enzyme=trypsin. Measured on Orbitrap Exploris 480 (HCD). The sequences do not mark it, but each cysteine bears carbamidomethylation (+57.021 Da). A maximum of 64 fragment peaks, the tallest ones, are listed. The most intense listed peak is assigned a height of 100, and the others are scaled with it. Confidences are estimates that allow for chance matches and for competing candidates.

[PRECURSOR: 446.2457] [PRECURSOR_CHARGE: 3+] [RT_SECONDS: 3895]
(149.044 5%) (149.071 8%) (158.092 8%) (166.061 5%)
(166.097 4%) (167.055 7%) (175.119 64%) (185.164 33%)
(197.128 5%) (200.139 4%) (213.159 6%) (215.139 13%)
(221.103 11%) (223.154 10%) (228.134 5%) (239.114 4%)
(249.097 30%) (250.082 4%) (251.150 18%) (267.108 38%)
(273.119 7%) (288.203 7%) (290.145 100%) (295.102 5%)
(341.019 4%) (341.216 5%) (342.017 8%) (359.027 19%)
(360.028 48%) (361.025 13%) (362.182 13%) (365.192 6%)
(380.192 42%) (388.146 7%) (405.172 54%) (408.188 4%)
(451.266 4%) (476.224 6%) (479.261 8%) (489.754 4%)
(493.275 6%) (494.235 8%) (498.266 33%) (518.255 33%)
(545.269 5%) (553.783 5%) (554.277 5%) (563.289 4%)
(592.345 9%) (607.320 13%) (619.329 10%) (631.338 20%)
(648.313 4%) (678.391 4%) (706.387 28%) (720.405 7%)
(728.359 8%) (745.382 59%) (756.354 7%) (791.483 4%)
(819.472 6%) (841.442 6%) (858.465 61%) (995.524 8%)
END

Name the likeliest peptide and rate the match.
VLEHLNLIDDR, probability 0.99

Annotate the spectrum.
158.092 y1-NH3+, 175.119 y1+, 185.164 a2+, 200.139 int. LN-CO, 213.159 b2+, 223.154 int. HL-CO, 228.134 int. LN, 239.114 int. EH-CO, 249.097 int. EH-H2O, 251.150 int. HL, 267.108 int. EH, 273.119 y2-NH3+, 290.145 y2+, 341.216 int. LNL, 362.182 int. LEH-H2O, 365.192 int. HLN, 380.192 int. LEH, 388.146 y3-NH3+, 405.172 y3+, 451.266 a4+, 479.261 b4+, 489.754 y8-NH3++, 493.275 int. LEHL, 494.235 int. EHLN, 498.266 y8++, 518.255 y4+, 553.783 y9-H2O++, 554.277 y9-NH3++, 592.345 b5+, 619.329 y10++, 631.338 y5+, 678.391 a6+, 706.387 b6+, 728.359 y6-NH3+, 745.382 y6+, 819.472 b7+, 841.442 y7-NH3+, 858.465 y7+, 995.524 y8+

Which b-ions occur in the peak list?
b2, b4, b5, b6 and b7.

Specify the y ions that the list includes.
y1, y2, y3, y4, y5, y6, y7, y8 and y10.

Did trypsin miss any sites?
No, none.